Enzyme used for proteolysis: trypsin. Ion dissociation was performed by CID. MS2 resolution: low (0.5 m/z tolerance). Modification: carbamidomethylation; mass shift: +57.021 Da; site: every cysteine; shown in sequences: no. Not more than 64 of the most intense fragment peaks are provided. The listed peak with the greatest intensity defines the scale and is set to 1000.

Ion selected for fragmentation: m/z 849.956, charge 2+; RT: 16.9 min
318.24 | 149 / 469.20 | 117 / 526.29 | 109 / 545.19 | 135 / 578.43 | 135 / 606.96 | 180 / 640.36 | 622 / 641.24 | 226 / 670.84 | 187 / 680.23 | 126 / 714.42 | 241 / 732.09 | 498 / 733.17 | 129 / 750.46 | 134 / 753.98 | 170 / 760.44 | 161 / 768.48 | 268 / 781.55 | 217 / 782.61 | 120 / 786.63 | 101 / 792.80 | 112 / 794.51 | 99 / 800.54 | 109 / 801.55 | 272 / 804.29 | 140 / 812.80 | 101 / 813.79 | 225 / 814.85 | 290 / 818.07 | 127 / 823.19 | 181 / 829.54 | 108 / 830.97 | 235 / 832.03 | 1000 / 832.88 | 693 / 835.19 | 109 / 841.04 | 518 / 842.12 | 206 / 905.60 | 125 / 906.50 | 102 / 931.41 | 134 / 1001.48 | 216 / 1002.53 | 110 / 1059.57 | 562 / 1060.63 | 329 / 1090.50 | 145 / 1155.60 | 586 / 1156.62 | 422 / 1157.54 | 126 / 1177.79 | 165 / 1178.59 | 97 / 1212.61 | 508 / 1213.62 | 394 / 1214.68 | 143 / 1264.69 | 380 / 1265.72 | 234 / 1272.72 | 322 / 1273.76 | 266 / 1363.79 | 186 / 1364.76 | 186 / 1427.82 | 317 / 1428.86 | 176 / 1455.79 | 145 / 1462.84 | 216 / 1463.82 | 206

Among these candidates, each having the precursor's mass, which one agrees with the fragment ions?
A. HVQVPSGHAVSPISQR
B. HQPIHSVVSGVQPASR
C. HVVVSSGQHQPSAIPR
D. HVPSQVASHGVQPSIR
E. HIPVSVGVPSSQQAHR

Candidate C.

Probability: 0.99
Explained peaks:
y6	640.36
y7 +Q	768.48
y8 +H	905.60
y10 +GQ	1090.50
y11 +S	1177.79
y12 +S	1264.69
y13 +V	1363.79
y14 +V	1462.84
y14(2+)	732.09
y15(2+) +V	781.55
b8	794.51
b9 +H	931.41
b10 +Q	1059.57
b14	1427.82
b14(2+)	714.42
y7-H2O	750.46
b3-H2O	318.24
parent-H2O(2+)	841.04
y6 iso1	641.24
b10 iso1	1060.63
y11 iso1	1178.59
y12 iso1	1265.72
y13 iso1	1364.76
b14 iso1	1428.86
y14 iso1	1463.82